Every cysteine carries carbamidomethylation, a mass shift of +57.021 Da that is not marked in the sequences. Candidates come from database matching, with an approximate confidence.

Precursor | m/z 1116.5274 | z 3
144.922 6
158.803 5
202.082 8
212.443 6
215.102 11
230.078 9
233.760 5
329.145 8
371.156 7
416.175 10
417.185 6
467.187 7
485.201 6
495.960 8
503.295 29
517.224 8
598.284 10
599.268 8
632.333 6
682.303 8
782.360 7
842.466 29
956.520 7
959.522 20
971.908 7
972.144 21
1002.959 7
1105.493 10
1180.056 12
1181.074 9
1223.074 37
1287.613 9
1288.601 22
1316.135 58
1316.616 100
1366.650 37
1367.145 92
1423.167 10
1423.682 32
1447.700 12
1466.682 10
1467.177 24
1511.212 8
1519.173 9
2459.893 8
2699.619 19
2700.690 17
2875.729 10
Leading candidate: VDNSSLTGESEPQTRSPDFTNENPLETRNI
Chance of being right: 0.90
Molecular formula: C138H219N41O56; Calculated monoisotopic mass: 3346.5549 Da; Intensity explained: 55%; Backbone bonds with an ion: 12 of 29; From protein: Sodium/potassium-transporting ATPase subunit alpha-1 (ATP1A1, P05023); Location: 213-242; Stretches of unproven order: V1-D2, S5-L6, S10-D18, F19-E22, P24-L25, T27-I30
Fragment ions: 215.102 is b(2), 329.145 is b(3), 416.175 is b(4), 485.201 is b(5)-18, 503.295 is y(4), 598.284 is b(6)-18, 599.268 is b(6)-17, 632.333 is y(5), 842.466 is y(7), 956.520 is y(8), 1223.074 is y(21)^2, 1287.613 is y(22)^2, 1316.135 is y(23)^2, 1366.650 is y(24)^2, 1367.145 is y(24)^2 M+1, 1423.167 is b(26)^2, 1423.682 is b(26)^2 M+1, 1447.700 is y(12), 1466.682 is y(26)^2, 1467.177 is y(26)^2 M+1

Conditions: In terms of species, the sample is from Homo sapiens. Sample conditions: method: Q Exactive, LC-MS/MS. MS/MS fragmentation: HCD.